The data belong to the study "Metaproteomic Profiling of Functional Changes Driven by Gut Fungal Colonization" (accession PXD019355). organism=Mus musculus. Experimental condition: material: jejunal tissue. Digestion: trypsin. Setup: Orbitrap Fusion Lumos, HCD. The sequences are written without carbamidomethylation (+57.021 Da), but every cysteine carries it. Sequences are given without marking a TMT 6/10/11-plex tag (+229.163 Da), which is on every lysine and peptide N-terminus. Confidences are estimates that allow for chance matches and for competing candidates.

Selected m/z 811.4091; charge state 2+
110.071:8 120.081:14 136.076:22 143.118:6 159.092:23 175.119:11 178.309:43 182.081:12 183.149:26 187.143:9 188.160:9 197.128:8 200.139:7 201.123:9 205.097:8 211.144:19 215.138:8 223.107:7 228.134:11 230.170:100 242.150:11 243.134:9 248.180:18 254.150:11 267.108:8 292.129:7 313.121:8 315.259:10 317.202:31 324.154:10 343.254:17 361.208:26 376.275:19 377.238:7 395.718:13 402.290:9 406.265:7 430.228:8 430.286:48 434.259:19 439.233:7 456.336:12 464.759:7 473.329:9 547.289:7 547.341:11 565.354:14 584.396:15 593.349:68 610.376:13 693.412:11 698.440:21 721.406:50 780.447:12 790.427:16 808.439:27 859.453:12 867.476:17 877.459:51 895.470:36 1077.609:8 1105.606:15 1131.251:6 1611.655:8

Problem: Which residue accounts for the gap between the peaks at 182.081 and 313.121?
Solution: The gap is 131.040, which matches methionine (M), residue mass 131.040.

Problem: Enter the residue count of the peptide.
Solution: The peptide is 12 residues long.

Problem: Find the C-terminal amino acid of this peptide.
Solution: That is tyrosine (Y).

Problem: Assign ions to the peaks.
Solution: {"y1": 182.08, "y2": 313.12, "b1": 317.20, "b2": 430.29, "b3": 593.35, "b4": 721.41, "b5": 808.44, "b6": 895.47, "b8": 1105.61, "b5-18": 790.43, "b6-18": 877.46, "a2": 402.29, "a3": 565.35, "a4": 693.41, "a5": 780.45, "a6": 867.48, "a8": 1077.61, "Imm-F": 120.08, "Imm-Y": 136.08, "tag ion": 230.17}

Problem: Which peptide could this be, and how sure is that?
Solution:
* SIYQSSPLFGMY 99%